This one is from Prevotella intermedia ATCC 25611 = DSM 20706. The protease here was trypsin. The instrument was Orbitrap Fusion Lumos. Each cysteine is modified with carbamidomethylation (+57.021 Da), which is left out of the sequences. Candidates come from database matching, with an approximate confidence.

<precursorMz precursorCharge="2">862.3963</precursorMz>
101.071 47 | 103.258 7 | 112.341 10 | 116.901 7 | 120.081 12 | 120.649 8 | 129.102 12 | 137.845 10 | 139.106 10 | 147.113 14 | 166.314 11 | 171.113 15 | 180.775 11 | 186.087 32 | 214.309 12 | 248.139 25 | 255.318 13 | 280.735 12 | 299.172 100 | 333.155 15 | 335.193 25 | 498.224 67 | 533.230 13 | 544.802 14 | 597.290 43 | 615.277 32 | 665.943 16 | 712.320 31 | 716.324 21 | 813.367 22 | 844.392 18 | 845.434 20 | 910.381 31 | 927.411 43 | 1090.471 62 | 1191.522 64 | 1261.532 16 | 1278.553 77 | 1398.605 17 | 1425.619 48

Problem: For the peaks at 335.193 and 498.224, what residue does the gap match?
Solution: They sit 163.031 apart, and that matches methionine (M) with dioxidation (residue mass 163.030).

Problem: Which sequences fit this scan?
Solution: IGQFSTYNTDVM[Dioxidation]TSK (0.90)

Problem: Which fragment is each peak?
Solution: imm. Q = 101.071; imm. F = 120.081; y1-H2O = 129.102; y1 = 147.113; b2 = 171.113; internal GQ = 186.087; b3 = 299.172; internal GQF = 333.155; y3 = 335.193; y4 = 498.224; y5 = 597.290; y6 = 712.320; y7 = 813.367; y8-NH3 = 910.381; y8 = 927.411; y9 = 1090.471; y10 = 1191.522; y11-NH3 = 1261.532; y11 = 1278.553; y12 = 1425.619